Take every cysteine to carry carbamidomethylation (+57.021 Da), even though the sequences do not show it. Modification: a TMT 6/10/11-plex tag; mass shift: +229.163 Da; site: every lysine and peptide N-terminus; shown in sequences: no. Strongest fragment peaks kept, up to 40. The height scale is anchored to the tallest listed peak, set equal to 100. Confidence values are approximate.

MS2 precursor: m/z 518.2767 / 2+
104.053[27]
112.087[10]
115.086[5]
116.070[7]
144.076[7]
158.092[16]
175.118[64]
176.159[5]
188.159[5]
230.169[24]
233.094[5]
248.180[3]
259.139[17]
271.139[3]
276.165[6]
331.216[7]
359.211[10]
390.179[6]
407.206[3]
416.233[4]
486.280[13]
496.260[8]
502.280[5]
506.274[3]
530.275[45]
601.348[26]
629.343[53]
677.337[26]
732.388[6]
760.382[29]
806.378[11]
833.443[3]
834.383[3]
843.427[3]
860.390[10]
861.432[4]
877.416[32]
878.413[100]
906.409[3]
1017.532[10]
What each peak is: 175.118 is y1+, 629.343 is b4+, 530.275 is b3+, 760.382 is b5+, 104.053 is imm M, 677.337 is y6+, 601.348 is a4+, 230.169 is whole tag, 259.139 is y2-NH3+, 158.092 is y1-NH3+, 112.087 is imm R-NH3, 359.211 is b1+, 331.216 is a1+, 390.179 is y3-NH3+, 732.388 is a5+, 276.165 is y2+, 502.280 is a3+, 233.094 is int(MT), 861.432 is b6+, 416.233 is b2+, 407.206 is y3+, 271.139 is int(GNV), 843.427 is b6-H2O+, 506.274 is y4+
First choice: EGNVMTR [almost certain]
Error: +0.7 ppm
From protein: Uncharacterized protein (NEMVEDRAFT_v1g103669, A7S420)
Position in protein: 10-16
Taxon: Nematostella vectensis
Order not fixed by the main ion series: none

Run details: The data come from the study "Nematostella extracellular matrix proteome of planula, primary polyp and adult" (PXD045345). The sample analysed here came from Nematostella vectensis. Sample details: material: decellularized mesoglea (extracellular matrix). Proteolysis: trypsin. Acquisition instrument: Q Exactive.